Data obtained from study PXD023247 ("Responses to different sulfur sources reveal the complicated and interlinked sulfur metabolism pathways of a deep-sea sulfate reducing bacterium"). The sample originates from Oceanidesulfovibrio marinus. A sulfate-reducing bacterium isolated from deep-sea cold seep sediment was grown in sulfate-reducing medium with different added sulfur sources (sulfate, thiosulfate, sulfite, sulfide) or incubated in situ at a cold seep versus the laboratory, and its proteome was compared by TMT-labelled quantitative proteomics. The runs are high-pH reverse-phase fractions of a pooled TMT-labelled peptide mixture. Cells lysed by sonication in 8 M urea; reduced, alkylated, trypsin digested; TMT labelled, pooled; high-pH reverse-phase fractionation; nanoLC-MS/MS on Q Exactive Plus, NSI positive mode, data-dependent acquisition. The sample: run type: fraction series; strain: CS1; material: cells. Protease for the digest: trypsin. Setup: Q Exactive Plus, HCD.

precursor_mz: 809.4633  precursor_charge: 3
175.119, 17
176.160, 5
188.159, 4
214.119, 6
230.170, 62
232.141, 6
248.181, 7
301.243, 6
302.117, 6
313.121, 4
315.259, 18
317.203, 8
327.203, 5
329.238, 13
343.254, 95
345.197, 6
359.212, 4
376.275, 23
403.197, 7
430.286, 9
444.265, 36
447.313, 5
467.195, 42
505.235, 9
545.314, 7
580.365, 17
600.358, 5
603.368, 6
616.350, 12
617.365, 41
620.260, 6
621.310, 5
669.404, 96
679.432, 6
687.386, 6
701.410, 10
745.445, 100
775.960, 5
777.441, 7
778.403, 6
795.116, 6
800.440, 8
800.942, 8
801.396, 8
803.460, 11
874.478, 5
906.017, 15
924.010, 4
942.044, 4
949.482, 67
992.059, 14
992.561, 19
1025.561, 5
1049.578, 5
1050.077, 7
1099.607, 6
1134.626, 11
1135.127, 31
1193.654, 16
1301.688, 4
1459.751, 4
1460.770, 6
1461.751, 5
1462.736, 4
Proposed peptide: (+229.16)-VN(+0.98)TAPYK(+229.16)PAGGTMVGFK(+229.16)
Certainty: 99%
Modifications: a TMT 6/10/11-plex tag on the N-terminus, deamidation on N2, a TMT 6/10/11-plex tag on K7 and a TMT 6/10/11-plex tag on K17; Calculated mass: 2425.3648 Da; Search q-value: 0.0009; Measured neutral mass: 2425.368 Da
Peak annotations: {"cleaved tag": 230.170, "a1": 301.243, "b1": 329.238, "y1": 376.275, "b2": 444.265, "b3": 545.314, "y3": 580.365, "b4": 616.350, "b7^2": 617.365, "y4": 679.432, "b9^2": 701.410, "y11^2": 775.960, "b12-17^2": 800.440, "b12-17^2 isotope": 800.942, "precursor-18^3": 803.460, "b13^2": 874.478, "y13^2": 906.017, "b14^2": 924.010, "y15^2": 992.059, "y15^2 isotope": 992.561, "y8": 1025.561, "y16^2": 1049.578, "y16^2 isotope": 1050.077, "y10": 1193.654}